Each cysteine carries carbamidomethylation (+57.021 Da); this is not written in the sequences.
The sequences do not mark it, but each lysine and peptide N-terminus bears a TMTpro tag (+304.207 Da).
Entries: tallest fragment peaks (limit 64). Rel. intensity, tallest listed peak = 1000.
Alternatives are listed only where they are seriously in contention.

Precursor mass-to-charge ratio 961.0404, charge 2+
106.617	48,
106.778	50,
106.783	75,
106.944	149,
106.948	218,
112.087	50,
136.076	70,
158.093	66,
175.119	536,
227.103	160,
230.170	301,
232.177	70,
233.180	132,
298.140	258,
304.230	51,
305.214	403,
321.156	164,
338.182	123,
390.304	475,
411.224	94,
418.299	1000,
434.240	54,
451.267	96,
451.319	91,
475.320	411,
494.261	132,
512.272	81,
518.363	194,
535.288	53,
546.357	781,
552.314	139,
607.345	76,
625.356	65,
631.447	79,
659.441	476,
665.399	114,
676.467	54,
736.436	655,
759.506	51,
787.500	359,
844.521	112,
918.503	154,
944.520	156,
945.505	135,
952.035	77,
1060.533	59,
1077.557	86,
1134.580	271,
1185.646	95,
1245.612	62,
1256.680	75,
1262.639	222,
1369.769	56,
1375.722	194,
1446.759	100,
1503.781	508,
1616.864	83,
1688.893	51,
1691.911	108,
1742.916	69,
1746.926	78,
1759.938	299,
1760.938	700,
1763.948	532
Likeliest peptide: LGALQGDPEALTLYR
ID confidence: confident, 99%
PTMs: only the fixed ones | Calculated mass: 1920.0641 Da | Mass error: +1.1 ppm | Backbone bonds with an ion: 12 of 14 | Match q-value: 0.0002 | Neutral mass: 1920.066 Da
What each peak is: 112.09: imm(R-NH3), 136.08: imm(Y), 158.09: y1-NH3, 175.12: y1, 227.10: int. PE, 298.14: int. PEA, 305.21: cleaved tag, 321.16: y2-NH3, 338.18: y2, 390.30: a1, 411.22: int. PEAL, 418.30: b1, 434.24: y3-NH3, 451.27: y3, 475.32: b2, 512.27: int. PEALT, 518.36: a3, 535.29: y4-NH3, 546.36: b3, 552.31: y4, 625.36: int. PEALTL, 631.45: a4, 659.44: b4, 665.40: y5, 736.44: y6, 759.51: a5, 787.50: b5, 844.52: b6, 944.52: y8-H2O, 945.51: y8-NH3, 952.04: p-H2O++, 1060.53: y9-NH3, 1077.56: y9, 1134.58: y10, 1185.65: b9, 1245.61: y11-NH3, 1256.68: b10, 1262.64: y11, 1369.77: b11, 1375.72: y12, 1446.76: y13, 1503.78: y14

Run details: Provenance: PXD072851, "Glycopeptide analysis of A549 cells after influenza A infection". Enzyme used for proteolysis: trypsin. Note that fragmentation was by HCD.